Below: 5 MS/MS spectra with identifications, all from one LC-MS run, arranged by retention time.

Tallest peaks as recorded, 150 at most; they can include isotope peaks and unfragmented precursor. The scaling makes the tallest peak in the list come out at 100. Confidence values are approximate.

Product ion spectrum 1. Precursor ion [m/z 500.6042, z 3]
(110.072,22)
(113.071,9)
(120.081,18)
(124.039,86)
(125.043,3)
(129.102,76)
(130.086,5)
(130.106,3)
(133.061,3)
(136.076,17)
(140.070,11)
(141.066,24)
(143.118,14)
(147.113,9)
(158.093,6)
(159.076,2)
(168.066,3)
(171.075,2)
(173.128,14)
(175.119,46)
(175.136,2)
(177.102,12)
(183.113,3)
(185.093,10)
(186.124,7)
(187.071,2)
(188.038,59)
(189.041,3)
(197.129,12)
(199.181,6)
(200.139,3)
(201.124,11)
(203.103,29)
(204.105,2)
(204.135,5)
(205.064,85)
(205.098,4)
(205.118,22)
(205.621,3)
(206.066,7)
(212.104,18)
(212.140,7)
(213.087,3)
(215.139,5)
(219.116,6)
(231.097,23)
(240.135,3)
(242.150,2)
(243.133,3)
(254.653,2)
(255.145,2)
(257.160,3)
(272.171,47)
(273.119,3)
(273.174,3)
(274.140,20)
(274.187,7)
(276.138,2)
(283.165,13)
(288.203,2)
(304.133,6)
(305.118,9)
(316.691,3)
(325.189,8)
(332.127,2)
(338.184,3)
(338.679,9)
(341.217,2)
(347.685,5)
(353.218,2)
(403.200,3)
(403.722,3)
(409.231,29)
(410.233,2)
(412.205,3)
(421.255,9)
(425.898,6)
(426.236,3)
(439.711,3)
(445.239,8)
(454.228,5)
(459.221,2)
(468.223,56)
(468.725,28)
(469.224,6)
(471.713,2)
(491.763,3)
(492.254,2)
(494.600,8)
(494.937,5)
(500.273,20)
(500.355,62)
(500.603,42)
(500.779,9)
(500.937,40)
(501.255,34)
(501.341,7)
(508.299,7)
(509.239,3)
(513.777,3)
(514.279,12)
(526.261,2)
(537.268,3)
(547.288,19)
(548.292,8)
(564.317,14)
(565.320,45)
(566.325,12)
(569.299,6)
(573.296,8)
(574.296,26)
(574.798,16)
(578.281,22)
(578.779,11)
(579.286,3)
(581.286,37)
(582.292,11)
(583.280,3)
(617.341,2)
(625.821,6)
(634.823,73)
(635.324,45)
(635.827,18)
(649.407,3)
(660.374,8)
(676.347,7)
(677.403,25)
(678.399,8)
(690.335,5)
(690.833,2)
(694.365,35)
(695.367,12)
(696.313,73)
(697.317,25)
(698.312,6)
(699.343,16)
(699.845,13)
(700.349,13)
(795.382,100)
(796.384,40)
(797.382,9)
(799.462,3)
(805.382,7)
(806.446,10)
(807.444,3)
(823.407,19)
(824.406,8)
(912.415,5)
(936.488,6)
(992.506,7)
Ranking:
#1 (-17.03)-QIKPNIEEGVHPR, probability 99%
Intensity explained: 29%
Observed mass: 1498.791 Da
Fragment assignments: 110.072 Imm-H, 158.093 y1-NH3, 175.119 y1, 197.129 a2, 205.118 y3++, 205.621 y3++ isotope, 254.653 y4++, 255.145 y2-NH3, 272.171 y2, 273.174 y2 isotope, 283.165 y5++, 325.189 PNI internal, 338.679 y6-H2O++, 347.685 y6++, 353.218 b3, 403.200 y7-H2O++, 403.722 b7++, 409.231 y3, 410.233 y3 isotope, 412.205 y7++, 425.898 y11+++, 426.236 y11+++ isotope, 454.228 PNIE internal, 494.600 prec-H2O+++, 494.937 prec-H2O+++ isotope, 500.603 prec+++, 500.937 prec+++ isotope, 508.299 y4, 547.288 b5-NH3, 548.292 b5-NH3 isotope, 564.317 b5, 565.320 y5, 566.325 y5 isotope, 574.296 y10++, 574.798 y10++ isotope, 649.407 a6, 660.374 b6-NH3, 676.347 y6-H2O, 677.403 b6, 694.365 y6, 695.367 y6 isotope, 806.446 b7, 807.444 b7 isotope, 823.407 y7, 824.406 y7 isotope, 936.488 y8, 992.506 b9

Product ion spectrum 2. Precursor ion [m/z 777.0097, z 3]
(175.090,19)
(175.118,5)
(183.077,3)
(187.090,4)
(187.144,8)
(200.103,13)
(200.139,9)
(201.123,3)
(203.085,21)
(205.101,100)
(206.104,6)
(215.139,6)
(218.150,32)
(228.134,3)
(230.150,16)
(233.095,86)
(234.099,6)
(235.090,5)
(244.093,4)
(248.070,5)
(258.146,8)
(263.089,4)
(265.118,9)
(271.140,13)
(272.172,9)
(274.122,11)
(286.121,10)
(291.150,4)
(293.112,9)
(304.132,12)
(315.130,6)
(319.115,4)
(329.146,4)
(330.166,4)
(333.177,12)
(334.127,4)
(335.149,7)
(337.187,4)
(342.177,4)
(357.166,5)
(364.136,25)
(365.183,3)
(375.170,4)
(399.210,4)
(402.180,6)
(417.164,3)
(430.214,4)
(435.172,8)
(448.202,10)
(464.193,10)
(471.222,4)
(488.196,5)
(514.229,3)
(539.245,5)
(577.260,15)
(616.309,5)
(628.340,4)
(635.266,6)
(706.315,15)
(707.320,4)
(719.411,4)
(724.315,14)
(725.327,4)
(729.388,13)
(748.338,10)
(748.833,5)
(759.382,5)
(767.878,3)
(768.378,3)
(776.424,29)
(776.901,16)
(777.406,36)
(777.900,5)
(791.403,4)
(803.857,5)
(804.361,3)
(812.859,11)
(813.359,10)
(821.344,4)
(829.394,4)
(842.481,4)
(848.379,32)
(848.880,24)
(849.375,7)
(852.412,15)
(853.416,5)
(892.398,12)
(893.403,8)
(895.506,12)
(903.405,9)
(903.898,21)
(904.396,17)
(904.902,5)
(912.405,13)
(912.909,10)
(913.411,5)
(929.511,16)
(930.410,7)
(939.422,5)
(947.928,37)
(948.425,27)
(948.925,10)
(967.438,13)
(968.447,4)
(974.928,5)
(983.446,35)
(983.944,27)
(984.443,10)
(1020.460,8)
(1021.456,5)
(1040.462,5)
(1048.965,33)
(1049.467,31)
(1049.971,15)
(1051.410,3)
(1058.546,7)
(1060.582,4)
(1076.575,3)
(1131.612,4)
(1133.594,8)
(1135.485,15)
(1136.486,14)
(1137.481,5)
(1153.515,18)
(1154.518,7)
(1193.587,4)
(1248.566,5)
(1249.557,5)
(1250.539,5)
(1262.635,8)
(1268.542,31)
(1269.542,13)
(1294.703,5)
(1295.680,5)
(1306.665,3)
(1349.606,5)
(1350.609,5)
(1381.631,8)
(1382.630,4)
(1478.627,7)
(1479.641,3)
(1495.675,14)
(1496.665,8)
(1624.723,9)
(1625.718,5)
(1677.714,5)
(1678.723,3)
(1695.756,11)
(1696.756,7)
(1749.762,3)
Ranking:
#1 TMMAAQAENIDWDKFEDDAK, probability 99%
Intensity explained: 66%
Observed mass: 2328.007 Da
Fragment assignments: 175.090 MA-CO internal, 200.103 AQ internal, 200.139 y2-H2O, 201.123 y2-NH3, 203.085 MA internal, 205.101 a2, 206.104 a2 isotope, 218.150 y2, 228.134 NI internal, 233.095 b2, 234.099 b2 isotope, 244.093 EN internal, 263.089 MM internal, 271.140 AAQ internal, 274.122 MAA internal, 315.130 AEN internal, 329.146 QAE internal, 333.177 y3, 334.127 MMA internal, 342.177 AAQA internal, 364.136 b3, 402.180 MAAQ internal, 417.164 b4-H2O, 435.172 b4, 448.202 y4, 488.196 b5-H2O, 577.260 y9++, 724.315 y6, 748.338 y12++, 748.833 y12++ isotope, 803.857 y13-H2O++, 804.361 y13-H2O++ isotope, 812.859 y13++, 813.359 y13++ isotope, 848.379 y14++, 848.880 y14++ isotope, 849.375 y14++ 2nd isotope, 852.412 y7, 853.416 y7 isotope, 903.405 y15-H2O++, 903.898 y15-NH3++, 904.396 y15-NH3++ isotope, 904.902 y15-NH3++ 2nd isotope, 912.405 y15++, 912.909 y15++ isotope, 913.411 y15++ 2nd isotope, 939.422 y16-NH3++, 947.928 y16++, 948.425 y16++ isotope, 948.925 y16++ 2nd isotope, 967.438 y8, 968.447 y8 isotope, 974.928 y17-NH3++, 983.446 y17++, 983.944 y17++ isotope, 984.443 y17++ 2nd isotope, 1040.462 y18-NH3++, 1048.965 y18++, 1049.467 y18++ isotope, 1049.971 y18++ 2nd isotope, 1153.515 y9, 1154.518 y9 isotope, 1250.539 y10-H2O, 1268.542 y10, 1269.542 y10 isotope, 1381.631 y11, 1382.630 y11 isotope, 1495.675 y12, 1624.723 y13, 1625.718 y13 isotope, 1695.756 y14, 1696.756 y14 isotope

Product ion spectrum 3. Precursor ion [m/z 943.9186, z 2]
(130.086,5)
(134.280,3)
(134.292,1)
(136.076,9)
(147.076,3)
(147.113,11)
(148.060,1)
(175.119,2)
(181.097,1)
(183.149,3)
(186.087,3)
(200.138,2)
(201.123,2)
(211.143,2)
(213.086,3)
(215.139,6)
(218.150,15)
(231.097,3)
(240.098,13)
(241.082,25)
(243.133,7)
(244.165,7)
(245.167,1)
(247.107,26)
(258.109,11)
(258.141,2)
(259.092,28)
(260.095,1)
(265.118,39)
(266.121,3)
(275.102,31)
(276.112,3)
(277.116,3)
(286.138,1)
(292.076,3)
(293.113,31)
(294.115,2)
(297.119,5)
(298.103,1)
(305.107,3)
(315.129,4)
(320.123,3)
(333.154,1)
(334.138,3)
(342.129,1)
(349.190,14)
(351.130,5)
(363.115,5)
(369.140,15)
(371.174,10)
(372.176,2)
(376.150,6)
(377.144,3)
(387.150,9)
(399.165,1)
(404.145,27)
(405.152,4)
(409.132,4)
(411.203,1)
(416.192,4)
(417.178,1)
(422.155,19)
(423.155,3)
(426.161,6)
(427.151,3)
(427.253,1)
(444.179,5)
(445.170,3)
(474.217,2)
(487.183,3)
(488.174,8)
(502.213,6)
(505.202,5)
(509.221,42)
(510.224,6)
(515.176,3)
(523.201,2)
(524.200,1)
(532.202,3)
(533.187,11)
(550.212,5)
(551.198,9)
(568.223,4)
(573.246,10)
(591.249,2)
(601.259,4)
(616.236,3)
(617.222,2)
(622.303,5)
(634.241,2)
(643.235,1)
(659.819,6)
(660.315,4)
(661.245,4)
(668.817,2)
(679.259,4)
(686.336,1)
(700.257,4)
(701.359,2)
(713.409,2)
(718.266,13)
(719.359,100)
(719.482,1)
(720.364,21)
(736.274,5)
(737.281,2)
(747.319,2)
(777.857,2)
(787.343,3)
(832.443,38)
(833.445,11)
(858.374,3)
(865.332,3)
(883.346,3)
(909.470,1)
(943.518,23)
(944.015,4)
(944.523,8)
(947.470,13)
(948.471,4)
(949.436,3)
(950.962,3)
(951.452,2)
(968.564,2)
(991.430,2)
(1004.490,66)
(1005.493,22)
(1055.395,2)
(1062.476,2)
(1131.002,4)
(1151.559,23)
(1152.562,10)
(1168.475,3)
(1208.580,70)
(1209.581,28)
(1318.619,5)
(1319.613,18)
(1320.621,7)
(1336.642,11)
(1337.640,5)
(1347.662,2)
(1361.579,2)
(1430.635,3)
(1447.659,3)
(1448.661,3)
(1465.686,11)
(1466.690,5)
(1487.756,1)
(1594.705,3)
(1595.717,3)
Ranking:
#1 EYEEQGFGDLPIC(+57.02)MAK, probability 99%
Intensity explained: 79%
Observed mass: 1885.823 Da
Fragment assignments: 130.086 y1-NH3, 136.076 Imm-Y, 147.113 y1, 183.149 LP-CO internal, 186.087 QG internal, 200.138 y2-H2O, 201.123 y2-NH3, 211.143 LP internal, 218.150 y2, 231.097 EE-CO internal, 240.098 EQ-H2O internal, 241.082 EE-H2O internal, 258.109 EQ internal, 259.092 EE internal, 260.095 EE internal isotope, 265.118 a2, 266.121 a2 isotope, 275.102 b2-H2O, 286.138 GDL internal, 292.076 C(+57.02)M internal, 293.113 b2, 294.115 b2 isotope, 297.119 EQG-H2O internal, 315.129 EQG internal, 320.123 FGD internal, 333.154 QGF internal, 349.190 y3, 363.115 C(+57.02)MA internal, 369.140 EEQ-H2O internal, 371.174 PIC(+57.02) internal, 372.176 PIC(+57.02) internal isotope, 377.144 GFGD internal, 387.150 EEQ internal, 404.145 b3-H2O, 405.152 b3-H2O isotope, 422.155 b3, 423.155 b3 isotope, 502.213 PIC(+57.02)M internal, 509.221 y4, 510.224 y4 isotope, 523.201 a4, 524.200 a4 isotope, 533.187 b4-H2O, 550.212 YEEQ internal, 551.198 b4, 622.303 y5, 659.819 y12-H2O++, 660.315 y12-H2O++ isotope, 661.245 b5-H2O, 668.817 y12++, 679.259 b5, 718.266 b6-H2O, 719.359 y6, 720.364 y6 isotope, 736.274 b6, 737.281 b6 isotope, 832.443 y7, 833.445 y7 isotope, 865.332 b7-H2O, 883.346 b7, 947.470 y8, 948.471 y8 isotope, 1004.490 y9, 1005.493 y9 isotope, 1055.395 b9, 1151.559 y10, 1152.562 y10 isotope, 1168.475 b10, 1208.580 y11, 1209.581 y11 isotope, 1318.619 y12-H2O, 1319.613 y12-NH3, 1320.621 y12-NH3 isotope, 1336.642 y12, 1337.640 y12 isotope, 1361.579 b12-NH3, 1447.659 y13-H2O, 1448.661 y13-H2O isotope, 1465.686 y13, 1466.690 y13 isotope

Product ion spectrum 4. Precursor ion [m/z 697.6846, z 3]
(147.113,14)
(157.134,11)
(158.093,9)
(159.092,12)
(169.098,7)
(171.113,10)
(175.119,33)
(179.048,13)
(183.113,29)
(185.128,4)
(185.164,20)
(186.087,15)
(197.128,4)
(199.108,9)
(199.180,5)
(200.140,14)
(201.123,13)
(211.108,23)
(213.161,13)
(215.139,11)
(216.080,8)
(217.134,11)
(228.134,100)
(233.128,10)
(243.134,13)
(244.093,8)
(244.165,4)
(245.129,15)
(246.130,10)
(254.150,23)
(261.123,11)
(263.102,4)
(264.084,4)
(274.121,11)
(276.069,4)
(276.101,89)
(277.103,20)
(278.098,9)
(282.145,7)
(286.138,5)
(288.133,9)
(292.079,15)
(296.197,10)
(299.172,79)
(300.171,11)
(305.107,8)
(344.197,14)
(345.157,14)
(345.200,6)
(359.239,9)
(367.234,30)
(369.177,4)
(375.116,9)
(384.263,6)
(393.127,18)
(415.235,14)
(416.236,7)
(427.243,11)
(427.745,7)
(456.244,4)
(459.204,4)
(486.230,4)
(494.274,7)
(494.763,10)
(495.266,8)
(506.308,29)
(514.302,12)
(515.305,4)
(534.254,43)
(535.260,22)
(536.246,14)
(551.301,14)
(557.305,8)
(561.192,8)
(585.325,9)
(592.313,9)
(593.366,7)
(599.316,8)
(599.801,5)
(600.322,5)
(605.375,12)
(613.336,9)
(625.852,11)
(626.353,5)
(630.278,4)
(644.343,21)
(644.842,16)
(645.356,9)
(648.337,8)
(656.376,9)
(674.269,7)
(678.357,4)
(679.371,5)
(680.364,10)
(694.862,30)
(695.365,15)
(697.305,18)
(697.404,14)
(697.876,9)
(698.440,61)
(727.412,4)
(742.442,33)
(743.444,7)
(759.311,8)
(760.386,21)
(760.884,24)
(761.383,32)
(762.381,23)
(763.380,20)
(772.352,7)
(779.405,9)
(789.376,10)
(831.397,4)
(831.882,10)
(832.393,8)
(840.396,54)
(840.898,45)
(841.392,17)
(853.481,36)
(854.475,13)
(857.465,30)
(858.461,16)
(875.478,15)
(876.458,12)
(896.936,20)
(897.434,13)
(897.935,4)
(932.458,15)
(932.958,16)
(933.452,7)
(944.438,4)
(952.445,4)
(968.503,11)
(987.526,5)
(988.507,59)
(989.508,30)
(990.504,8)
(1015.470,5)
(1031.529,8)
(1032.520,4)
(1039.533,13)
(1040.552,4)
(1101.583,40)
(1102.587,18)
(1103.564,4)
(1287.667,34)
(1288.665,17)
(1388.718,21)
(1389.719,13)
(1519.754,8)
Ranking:
#1 LNALC(+57.02)MTWLMDHVFAIR, probability 99%
Intensity explained: 53%
Observed mass: 2090.032 Da
Fragment assignments: 157.134 AL-CO internal, 158.093 y1-NH3, 159.092 Imm-W, 175.119 y1, 185.128 AL internal, 186.087 NA internal, 200.140 a2, 211.108 b2-NH3, 228.134 b2, 246.130 LC(+57.02)-CO internal, 264.084 C(+57.02)M-CO internal, 274.121 LC(+57.02) internal, 282.145 b3-NH3, 288.133 TW internal, 292.079 C(+57.02)M internal, 299.172 b3, 300.171 WL internal, 345.157 ALC(+57.02) internal, 359.239 y3, 375.116 C(+57.02)MT-H2O internal, 393.127 C(+57.02)MT internal, 459.204 NALC(+57.02) internal, 494.763 y8++, 495.266 y8++ isotope, 506.308 y4, 551.301 y9++, 605.375 y5, 644.343 y10++, 644.842 y10++ isotope, 694.862 y11++, 695.365 y11++ isotope, 742.442 y6, 743.444 y6 isotope, 760.386 y12++, 760.884 y12++ isotope, 761.383 y12++ 2nd isotope, 831.397 y13-H2O++, 831.882 y13-NH3++, 840.396 y13++, 840.898 y13++ isotope, 841.392 y13++ 2nd isotope, 857.465 y7, 858.461 y7 isotope, 896.936 y14++, 897.434 y14++ isotope, 897.935 y14++ 2nd isotope, 932.458 y15++, 932.958 y15++ isotope, 933.452 y15++ 2nd isotope, 988.507 y8, 989.508 y8 isotope, 990.504 y8 2nd isotope, 1101.583 y9, 1102.587 y9 isotope, 1287.667 y10, 1288.665 y10 isotope, 1388.718 y11, 1389.719 y11 isotope, 1519.754 y12

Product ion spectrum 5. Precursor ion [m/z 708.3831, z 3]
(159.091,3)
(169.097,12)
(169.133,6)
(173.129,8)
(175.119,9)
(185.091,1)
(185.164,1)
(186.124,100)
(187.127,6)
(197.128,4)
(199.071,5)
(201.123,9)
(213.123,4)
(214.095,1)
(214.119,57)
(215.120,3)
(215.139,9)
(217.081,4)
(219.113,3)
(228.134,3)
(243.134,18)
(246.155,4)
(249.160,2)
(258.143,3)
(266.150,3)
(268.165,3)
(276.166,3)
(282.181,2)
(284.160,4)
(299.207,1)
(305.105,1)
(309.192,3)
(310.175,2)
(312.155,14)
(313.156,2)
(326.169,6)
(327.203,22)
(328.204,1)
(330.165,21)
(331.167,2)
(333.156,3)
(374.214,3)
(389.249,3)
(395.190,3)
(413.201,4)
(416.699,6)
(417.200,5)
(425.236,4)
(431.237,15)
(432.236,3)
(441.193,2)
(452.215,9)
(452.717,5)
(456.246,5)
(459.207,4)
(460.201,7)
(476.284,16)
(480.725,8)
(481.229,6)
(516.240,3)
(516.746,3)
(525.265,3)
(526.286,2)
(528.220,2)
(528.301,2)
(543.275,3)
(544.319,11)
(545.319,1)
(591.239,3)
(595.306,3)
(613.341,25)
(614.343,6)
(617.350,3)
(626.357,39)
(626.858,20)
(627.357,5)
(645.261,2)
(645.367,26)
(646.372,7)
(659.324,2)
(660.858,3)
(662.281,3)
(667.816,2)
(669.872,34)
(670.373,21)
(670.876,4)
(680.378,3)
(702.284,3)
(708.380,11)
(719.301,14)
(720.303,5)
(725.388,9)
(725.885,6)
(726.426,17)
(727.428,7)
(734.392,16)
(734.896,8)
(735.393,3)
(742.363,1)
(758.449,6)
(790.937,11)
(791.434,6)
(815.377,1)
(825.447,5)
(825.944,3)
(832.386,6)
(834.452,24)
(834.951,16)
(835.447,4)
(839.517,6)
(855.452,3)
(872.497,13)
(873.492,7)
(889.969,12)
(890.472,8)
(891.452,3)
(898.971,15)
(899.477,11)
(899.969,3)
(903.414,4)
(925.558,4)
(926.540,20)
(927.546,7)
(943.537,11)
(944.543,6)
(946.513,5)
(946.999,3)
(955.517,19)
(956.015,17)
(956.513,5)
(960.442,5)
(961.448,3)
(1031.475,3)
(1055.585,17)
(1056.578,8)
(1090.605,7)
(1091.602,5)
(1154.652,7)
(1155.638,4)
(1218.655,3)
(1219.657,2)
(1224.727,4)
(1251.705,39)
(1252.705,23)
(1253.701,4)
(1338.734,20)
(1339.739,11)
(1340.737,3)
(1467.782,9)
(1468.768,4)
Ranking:
#1 NVLESLESPVESIIHSLTR, probability 99%
Intensity explained: 74%
Observed mass: 2122.127 Da
Fragment assignments: 169.133 PV-CO internal, 173.129 SL-CO internal, 175.119 y1, 185.091 SP internal, 186.124 a2, 187.127 a2 isotope, 197.128 PV internal, 199.071 ES-H2O internal, 201.123 SL internal, 214.119 b2, 215.120 b2 isotope, 215.139 LT internal, 217.081 ES internal, 243.134 LE internal, 266.150 SPV-H2O internal, 276.166 y2, 284.160 SPV internal, 299.207 a3, 309.192 b3-H2O, 310.175 b3-NH3, 312.155 LES-H2O internal, 313.156 LES-H2O internal isotope, 326.169 PVE internal, 327.203 b3, 328.204 b3 isotope, 330.165 LES internal, 331.167 LES internal isotope, 389.249 y3, 413.201 ESPV internal, 417.200 SLES internal, 456.246 b4, 459.207 ESLE internal, 476.284 y4, 525.265 b5-H2O, 526.286 PVESI internal, 528.301 y9++, 543.275 b5, 613.341 y5, 614.343 y5 isotope, 617.350 y11-H2O++, 626.357 y11++, 626.858 y11++ isotope, 627.357 y11++ 2nd isotope, 669.872 y12++, 670.373 y18+++, 708.380 prec+++, 725.388 y13-H2O++, 725.885 y13-H2O++ isotope, 726.426 y6, 727.428 y6 isotope, 734.392 y13++, 734.896 y13++ isotope, 735.393 y13++ 2nd isotope, 790.937 y14++, 791.434 y14++ isotope, 825.447 y15-H2O++, 825.944 y15-H2O++ isotope, 834.452 y15++, 834.951 y15++ isotope, 835.447 y15++ 2nd isotope, 839.517 y7, 889.969 y16-H2O++, 890.472 y16-H2O++ isotope, 898.971 y16++, 899.477 y16++ isotope, 926.540 y8, 927.546 y8 isotope, 946.513 y17-H2O++, 946.999 y17-NH3++, 955.517 y17++, 956.015 y17++ isotope, 956.513 y17++ 2nd isotope, 1055.585 y9, 1154.652 y10, 1251.705 y11, 1252.705 y11 isotope, 1253.701 y11 2nd isotope, 1338.734 y12, 1339.739 y12 isotope, 1340.737 y12 2nd isotope, 1467.782 y13

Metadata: organism=Psylliodes chrysocephalus. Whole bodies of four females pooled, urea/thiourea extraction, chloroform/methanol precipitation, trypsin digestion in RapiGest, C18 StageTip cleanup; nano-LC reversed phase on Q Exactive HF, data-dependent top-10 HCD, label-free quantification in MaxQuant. Recorded for this sample: material: whole body, adult females (pool of 4). The sample was digested using trypsin. Fragmentation = HCD.